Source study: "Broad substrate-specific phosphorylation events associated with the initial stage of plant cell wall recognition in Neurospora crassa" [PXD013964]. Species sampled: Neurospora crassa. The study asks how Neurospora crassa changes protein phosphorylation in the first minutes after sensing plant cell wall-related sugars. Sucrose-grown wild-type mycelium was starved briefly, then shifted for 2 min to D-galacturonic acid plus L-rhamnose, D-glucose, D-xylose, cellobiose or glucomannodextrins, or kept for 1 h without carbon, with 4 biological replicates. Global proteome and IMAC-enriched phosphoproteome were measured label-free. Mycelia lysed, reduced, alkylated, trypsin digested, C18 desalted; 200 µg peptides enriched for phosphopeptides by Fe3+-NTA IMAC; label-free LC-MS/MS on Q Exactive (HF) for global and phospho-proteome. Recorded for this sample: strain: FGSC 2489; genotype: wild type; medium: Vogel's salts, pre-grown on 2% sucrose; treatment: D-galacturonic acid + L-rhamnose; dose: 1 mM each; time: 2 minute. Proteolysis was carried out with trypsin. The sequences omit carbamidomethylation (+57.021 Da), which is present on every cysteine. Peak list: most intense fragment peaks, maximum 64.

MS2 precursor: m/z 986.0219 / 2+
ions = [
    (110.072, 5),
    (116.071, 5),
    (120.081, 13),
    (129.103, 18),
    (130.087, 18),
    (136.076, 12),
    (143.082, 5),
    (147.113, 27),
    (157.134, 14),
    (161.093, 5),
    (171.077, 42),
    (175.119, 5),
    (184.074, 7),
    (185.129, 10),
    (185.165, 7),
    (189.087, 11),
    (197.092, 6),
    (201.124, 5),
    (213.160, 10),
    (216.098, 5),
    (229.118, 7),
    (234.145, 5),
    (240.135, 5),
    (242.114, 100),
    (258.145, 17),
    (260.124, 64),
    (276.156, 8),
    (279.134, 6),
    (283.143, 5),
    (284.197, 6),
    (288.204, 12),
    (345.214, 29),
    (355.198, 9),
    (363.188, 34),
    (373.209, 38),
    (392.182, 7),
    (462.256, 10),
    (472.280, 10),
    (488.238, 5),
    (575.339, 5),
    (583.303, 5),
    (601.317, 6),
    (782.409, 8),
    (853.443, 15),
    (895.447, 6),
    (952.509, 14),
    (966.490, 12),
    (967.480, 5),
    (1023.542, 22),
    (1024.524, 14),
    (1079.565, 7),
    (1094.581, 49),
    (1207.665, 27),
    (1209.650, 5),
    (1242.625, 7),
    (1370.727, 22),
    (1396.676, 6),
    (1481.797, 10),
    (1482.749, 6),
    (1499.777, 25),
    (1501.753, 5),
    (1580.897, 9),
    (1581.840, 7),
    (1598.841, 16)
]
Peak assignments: nothing assigned
Proposed sequence: none found
Measured neutral mass: 1970.029 Da